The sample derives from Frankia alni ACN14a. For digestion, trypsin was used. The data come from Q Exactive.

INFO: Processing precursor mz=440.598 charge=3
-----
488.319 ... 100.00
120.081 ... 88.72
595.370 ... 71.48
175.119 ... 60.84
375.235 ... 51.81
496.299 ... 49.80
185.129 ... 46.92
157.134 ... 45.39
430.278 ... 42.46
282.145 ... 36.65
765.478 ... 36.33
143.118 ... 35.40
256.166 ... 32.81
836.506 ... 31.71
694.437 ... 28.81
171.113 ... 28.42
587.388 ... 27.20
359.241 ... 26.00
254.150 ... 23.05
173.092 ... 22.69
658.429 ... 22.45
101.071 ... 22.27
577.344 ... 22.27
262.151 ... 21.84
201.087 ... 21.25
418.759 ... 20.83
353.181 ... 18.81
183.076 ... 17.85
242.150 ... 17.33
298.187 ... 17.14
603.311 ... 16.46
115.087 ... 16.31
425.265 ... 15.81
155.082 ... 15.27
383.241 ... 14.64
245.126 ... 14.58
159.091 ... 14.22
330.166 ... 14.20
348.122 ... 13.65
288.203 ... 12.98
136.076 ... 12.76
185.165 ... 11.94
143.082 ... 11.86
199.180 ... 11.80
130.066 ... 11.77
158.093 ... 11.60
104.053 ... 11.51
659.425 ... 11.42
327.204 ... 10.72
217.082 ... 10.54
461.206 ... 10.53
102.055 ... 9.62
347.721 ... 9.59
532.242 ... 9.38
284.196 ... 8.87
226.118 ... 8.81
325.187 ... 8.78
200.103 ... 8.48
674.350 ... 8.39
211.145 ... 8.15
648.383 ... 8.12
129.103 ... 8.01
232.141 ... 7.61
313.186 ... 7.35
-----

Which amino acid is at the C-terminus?
Arginine (R).

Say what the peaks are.
y1 +R	175.119
y2 +L	288.203
y3 +H	425.265
y4 +A	496.299
y5 +V	595.370
y5++	298.187
y6 +V	694.437
y6++	347.721
y7 +A	765.478
y7++	383.241
y8 +A	836.506
y8++	418.759
b2 +EA	201.087
y1-NH3	158.093
b2-H2O	183.076
b3-H2O	282.145
b4-H2O	353.181
a1	102.055
a2	173.092
int(AVA)	242.150
int(ALA)	256.166
int(VAL)	284.196
int(ALAA)	327.204

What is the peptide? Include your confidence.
{"EAVALAAVVAHLR": "99%"}
Likely also present: MSELAQAVLLSR (3+, m/z 439.91): y2 262.151, b3 348.122, y3 375.235, b4 461.206, y4 488.319, b5 532.242, y5 587.388, y6 658.429